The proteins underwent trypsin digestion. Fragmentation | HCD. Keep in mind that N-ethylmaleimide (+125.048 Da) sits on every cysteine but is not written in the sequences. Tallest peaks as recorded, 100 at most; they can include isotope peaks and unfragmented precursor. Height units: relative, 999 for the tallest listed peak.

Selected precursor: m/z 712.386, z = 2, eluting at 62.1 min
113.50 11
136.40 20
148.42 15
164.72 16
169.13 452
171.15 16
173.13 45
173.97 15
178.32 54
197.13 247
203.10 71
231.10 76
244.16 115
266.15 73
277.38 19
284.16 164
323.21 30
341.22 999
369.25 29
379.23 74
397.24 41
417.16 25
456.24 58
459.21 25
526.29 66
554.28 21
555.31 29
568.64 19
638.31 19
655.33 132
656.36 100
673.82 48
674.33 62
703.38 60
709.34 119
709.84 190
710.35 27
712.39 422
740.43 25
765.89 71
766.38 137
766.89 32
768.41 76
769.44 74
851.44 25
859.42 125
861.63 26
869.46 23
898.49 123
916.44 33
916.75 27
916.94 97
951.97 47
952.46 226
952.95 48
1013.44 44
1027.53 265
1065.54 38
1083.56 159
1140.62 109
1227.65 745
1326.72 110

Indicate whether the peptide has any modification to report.
None to report.

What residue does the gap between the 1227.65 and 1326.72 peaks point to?
The match is valine (V): gap 99.07, residue mass 99.07.

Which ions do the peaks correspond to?
244.16  y2
341.22  y3
456.24  y4
555.31  y5
656.36  y6
769.44  y7
898.49  y8
1027.53  y9
1140.62  y10
1227.65  y11
1326.72  y12
197.13  b2
284.16  b3
397.24  b4
526.29  b5
655.33  b6
768.41  b7
869.46  b8
1083.56  b10
323.21  y3-18
266.15  b3-18
379.23  b4-18
1065.54  b10-18
169.13  a2
369.25  a4
703.38  parent-18^2
712.39  parent^2
459.21  internal SIEE

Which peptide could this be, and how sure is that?
PVSIEEITVDPPK
Confidence: secure, 99%

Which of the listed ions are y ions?
y2, y3, y4, y5, y6, y7, y8, y9, y10, y11 and y12.

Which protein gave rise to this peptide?
S-(hydroxymethyl)glutathione dehydrogenase (RHTO0S_08e01442g, A0A061B927, Rhodotorula toruloides), residues 22 to 34 (not unique: other genes encoding it, 2).

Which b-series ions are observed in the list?
b2, b3, b4, b5, b6, b7, b8 and b10.